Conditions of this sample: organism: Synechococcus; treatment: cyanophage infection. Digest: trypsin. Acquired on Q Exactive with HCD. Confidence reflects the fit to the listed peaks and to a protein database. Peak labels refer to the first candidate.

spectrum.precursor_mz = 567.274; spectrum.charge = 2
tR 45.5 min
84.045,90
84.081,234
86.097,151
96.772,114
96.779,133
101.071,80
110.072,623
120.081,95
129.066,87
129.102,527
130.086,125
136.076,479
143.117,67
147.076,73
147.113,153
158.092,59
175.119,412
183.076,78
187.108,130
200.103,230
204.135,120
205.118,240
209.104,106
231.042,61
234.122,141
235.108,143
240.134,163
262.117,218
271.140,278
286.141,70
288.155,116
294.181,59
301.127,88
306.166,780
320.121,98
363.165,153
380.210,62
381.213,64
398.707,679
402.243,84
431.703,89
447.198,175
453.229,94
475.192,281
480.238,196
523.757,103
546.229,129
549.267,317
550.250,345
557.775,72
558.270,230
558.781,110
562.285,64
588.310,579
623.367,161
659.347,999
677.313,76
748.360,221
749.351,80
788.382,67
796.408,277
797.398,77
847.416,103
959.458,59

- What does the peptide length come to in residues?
  The peptide has 10 residues.

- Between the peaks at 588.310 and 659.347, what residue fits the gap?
  The two peaks differ by 71.037; this matches alanine (A), residue mass 71.037.

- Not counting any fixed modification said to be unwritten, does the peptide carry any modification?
  No.

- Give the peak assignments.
  y1+ +R = 175.119, y3+ +VQ = 402.243, y5+ +GE = 588.310, y6+ +A = 659.347, y7+ +H = 796.408, y7++ = 398.707, y8++ +Y = 480.238, y9++ +S = 523.757, b4+ = 475.192, b5+ +A = 546.229, y1-NH3+ = 158.092, b3-H2O+ = 320.121, a2+ = 147.076, a4+ = 447.198, precursor-H2O++ = 558.270, int(AG) = 129.066, int(HA) = 209.104, int(GEV) = 286.141, int(YH) = 301.127, E-H2O immonium = 84.045, Q immonium = 101.071, H immonium = 110.072, Y immonium = 136.076, precursor-H2O++ isotope = 558.781, y7+ isotope = 797.398

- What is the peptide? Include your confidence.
  SSYHAGEVQR - 90%

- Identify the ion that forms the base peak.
  Peak at m/z 659.347, assigned y6+: the last 6 residues (AGEVQR), charge 1+.